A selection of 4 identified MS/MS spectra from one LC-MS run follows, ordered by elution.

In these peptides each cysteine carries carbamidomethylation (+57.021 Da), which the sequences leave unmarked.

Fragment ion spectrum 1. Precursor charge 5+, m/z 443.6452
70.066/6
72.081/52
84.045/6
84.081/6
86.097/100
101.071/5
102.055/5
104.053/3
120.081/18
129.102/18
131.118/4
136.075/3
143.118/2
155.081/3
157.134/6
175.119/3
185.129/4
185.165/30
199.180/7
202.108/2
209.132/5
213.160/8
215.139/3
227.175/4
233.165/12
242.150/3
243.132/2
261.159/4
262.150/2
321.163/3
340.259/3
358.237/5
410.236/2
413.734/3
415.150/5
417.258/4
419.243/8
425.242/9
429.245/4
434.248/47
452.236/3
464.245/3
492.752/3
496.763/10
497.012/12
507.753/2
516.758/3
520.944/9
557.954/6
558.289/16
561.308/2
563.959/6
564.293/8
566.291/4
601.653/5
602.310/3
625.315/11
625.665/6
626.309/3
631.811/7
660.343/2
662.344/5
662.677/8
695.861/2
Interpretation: VLQALEGLKMVEKDQDGGRK [secure, 99%]
Modified residues: none
Calculated monoisotopic mass: 2213.1838 Da
Bond coverage: 11 of 19
Species: Homo sapiens
Annotated peaks: 86.097 -> imm(L/I); 72.081 -> imm(V); 185.165 -> a_2+; 129.102 -> y_1-H2O+; 520.944 -> y_14+++; 564.293 -> y_15+++ M+1; 213.160 -> b_2+; 631.811 -> y_11++; 84.081 -> imm(K-NH3); 563.959 -> y_15+++; 84.045 -> imm(E-H2O); 157.134 -> internal AL-CO; 102.055 -> imm(E); 601.653 -> y_16+++; 101.071 -> imm(Q); 209.132 -> y_4++; 417.258 -> y_4+; 566.291 -> y_10++; 185.129 -> internal AL; 464.245 -> y_12+++; 242.150 -> internal LQ; 452.236 -> y_8++; 215.139 -> internal LE-CO; 104.053 -> imm(M); 516.758 -> y_9++; 243.132 -> internal LE; 695.861 -> y_12++; 660.343 -> y_6+; 507.753 -> y_9-H2O++

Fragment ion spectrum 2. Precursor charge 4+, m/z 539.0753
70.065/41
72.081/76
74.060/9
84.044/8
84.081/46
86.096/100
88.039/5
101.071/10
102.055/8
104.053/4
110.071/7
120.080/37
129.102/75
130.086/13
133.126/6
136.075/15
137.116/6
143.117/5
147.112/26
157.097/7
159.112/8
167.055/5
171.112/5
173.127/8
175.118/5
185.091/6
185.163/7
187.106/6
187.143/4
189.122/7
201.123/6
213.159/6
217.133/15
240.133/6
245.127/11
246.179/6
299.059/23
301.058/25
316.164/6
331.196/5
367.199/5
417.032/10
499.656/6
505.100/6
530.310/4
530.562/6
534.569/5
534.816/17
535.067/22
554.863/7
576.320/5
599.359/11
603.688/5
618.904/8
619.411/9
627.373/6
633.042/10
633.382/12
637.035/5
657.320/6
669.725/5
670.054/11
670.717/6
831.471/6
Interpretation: KQTPSDFLKQIIGRPVVVK [probable, 90%]
Modified residues: none
Calculated monoisotopic mass: 2152.2732 Da
Bond coverage: 8 of 18
Species: Homo sapiens
Annotated peaks: 86.096 -> imm(L/I); 72.081 -> imm(V); 129.102 -> y_1-H2O+; 84.081 -> imm(K-NH3); 70.065 -> imm(P); 120.080 -> b_2-H2O++; 147.112 -> y_1+; 535.067 -> parent-NH3++++ M+1; 534.816 -> parent-NH3++++; 130.086 -> y_1-NH3+; 633.382 -> y_17+++ M+1; 670.054 -> b_18+++ M+1; 599.359 -> y_16+++; 101.071 -> imm(Q); 633.042 -> y_17+++; 619.411 -> y_11++ M+1; 74.060 -> y_1++; 84.044 -> imm(Q-NH3); 173.127 -> y_3++; 618.904 -> y_11++; 554.863 -> y_10++; 157.097 -> internal PS-CO; 499.656 -> y_13+++; 657.320 -> b_6+; 240.133 -> b_2-NH3+; 185.091 -> internal PS; 246.179 -> y_2+; 534.569 -> parent-H2O++++; 603.688 -> b_16+++; 171.112 -> internal IG; 669.725 -> b_18+++; 143.117 -> internal IG-CO; 88.039 -> imm(D)

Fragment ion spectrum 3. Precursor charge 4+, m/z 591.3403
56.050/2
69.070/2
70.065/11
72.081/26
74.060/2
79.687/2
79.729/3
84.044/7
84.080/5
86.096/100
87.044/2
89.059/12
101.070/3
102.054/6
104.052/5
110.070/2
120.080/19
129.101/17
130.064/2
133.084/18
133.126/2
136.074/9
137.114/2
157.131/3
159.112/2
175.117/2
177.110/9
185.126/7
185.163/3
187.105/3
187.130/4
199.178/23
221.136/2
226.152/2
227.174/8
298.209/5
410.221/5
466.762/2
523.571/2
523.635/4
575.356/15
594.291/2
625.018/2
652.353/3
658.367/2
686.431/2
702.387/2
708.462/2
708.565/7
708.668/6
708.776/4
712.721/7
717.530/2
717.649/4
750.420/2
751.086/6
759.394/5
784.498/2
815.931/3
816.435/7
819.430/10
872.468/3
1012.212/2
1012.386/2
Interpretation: ILYTKILDVLEEIPKNAAYR [secure, 99%]
Modified residues: none
Calculated monoisotopic mass: 2361.3308 Da
Bond coverage: 11 of 19
Species: Homo sapiens
Annotated peaks: 86.096 -> imm(L/I); 72.081 -> imm(V); 199.178 -> a_2+; 70.065 -> imm(P); 819.430 -> y_7+; 136.074 -> imm(Y); 227.174 -> b_2+; 712.721 -> y_18+++; 84.044 -> imm(E-H2O); 102.054 -> imm(E); 410.221 -> y_7++; 759.394 -> y_13++; 84.080 -> imm(K-NH3); 872.468 -> y_15++; 652.353 -> y_11++; 815.931 -> y_14++; 74.060 -> imm(T); 750.420 -> y_19+++; 658.367 -> y_17+++; 466.762 -> y_8++; 226.152 -> internal PK; 594.291 -> y_5+; 175.117 -> y_1+

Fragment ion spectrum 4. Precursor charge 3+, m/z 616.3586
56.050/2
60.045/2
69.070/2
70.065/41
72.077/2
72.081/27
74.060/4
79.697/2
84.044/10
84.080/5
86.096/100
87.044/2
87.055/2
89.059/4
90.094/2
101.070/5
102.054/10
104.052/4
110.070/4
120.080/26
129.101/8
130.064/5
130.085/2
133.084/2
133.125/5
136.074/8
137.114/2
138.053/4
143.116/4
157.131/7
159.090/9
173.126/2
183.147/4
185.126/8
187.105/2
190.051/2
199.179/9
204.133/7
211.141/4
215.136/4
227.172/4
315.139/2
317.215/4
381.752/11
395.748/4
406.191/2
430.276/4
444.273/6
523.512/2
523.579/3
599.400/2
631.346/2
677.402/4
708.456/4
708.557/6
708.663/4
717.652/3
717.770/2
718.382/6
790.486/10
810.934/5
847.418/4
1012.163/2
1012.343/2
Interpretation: ILIRFFPLESWQIGK [secure, 99%]
Modified residues: none
Calculated monoisotopic mass: 1846.0505 Da
Bond coverage: 9 of 14
Species: Homo sapiens
Annotated peaks: 86.096 -> imm(L/I); 70.065 -> imm(P); 120.080 -> imm(F); 84.044 -> imm(E-H2O); 790.486 -> b_6+; 102.054 -> imm(E); 159.090 -> imm(W); 199.179 -> a_2+; 129.101 -> y_1-H2O+; 204.133 -> y_2+; 444.273 -> b_7++; 718.382 -> y_6+; 810.934 -> y_13++; 101.070 -> imm(Q); 84.080 -> imm(K-NH3); 395.748 -> b_6++; 211.141 -> internal PL; 74.060 -> y_1++; 317.215 -> y_3+; 847.418 -> y_7+; 183.147 -> internal PL-CO; 227.172 -> b_2+; 187.105 -> y_2-NH3+; 315.139 -> internal WQ; 60.045 -> imm(S); 631.346 -> y_5+; 130.085 -> y_1-NH3+

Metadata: Sample source (organism): Homo sapiens. Sample details: strain: U2OS; material: cells; method: SILAC labelling, Q Exactive. Digestion was done with trypsin. Which fragmentation method? HCD.